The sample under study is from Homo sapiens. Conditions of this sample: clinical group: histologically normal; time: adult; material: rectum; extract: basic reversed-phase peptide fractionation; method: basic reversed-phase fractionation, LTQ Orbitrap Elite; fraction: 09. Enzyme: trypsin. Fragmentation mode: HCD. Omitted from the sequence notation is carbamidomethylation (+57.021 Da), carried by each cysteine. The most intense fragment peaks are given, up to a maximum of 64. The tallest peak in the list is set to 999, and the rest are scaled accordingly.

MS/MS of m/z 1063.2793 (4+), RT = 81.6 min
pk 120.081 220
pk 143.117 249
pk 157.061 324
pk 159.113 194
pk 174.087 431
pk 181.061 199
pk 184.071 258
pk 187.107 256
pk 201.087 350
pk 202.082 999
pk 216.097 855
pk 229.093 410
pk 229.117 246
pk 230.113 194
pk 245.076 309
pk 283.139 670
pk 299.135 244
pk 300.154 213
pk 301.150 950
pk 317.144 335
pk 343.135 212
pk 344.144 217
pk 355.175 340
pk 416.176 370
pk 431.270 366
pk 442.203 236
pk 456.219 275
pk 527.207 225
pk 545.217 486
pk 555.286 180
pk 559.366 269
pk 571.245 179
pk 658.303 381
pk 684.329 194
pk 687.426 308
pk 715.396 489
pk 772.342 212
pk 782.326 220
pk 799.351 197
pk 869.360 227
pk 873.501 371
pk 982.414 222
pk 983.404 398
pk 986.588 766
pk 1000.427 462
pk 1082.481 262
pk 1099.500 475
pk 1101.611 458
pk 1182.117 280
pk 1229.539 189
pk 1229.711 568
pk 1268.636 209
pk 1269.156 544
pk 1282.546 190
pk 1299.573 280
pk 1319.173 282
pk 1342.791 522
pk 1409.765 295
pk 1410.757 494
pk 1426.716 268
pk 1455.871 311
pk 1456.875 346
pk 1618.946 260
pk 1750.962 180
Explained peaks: imm(F) (120.081), internal SV-CO (159.113), a2 (174.087), b2-H2O (184.071), internal SV (187.107), internal EA (201.087), b2 (202.082), internal SQ (216.097), internal NN (229.093), internal VE (229.117), internal QT (230.113), internal DE (245.076), b3-H2O (283.139), internal SQT-H2O (299.135), internal VEA (300.154), b3 (301.150), internal SQT (317.144), internal NNN (343.135), internal VDE (344.144), b4 (416.176), y3 (431.270), internal NNNV (442.203), internal LNNN (456.219), b5-H2O (527.207), b5 (545.217), y4 (559.366), b6 (658.303), y5 (687.426), b7 (772.342), b8-NH3 (869.360), y6 (873.501), b9-H2O (982.414), b9-NH3 (983.404), y7 (986.588), b9 (1000.427), b10-NH3 (1082.481), b10 (1099.500), y8 (1101.611), y9 (1229.711), y20(2+) (1268.636), b12-NH3 (1282.546), b12 (1299.573), y21(2+) (1319.173), y10 (1342.791), y23(2+) (1426.716), y11 (1455.871), y11+i (1456.875), y12 (1618.946)
Candidate peptides:
1. NSVDELNNNVEAVSQTSSSSFQYMYLLKDLWQKRQK (0.99)
PTMs: none
Calculated monoisotopic mass: 4249.0750 Da
Explained intensity: 79%
Organism: Homo sapiens
Neutral mass: 4249.088 Da
Order taken from the database: N1-S2, E11-A12, S14-Q15, S17-M24, R34-K36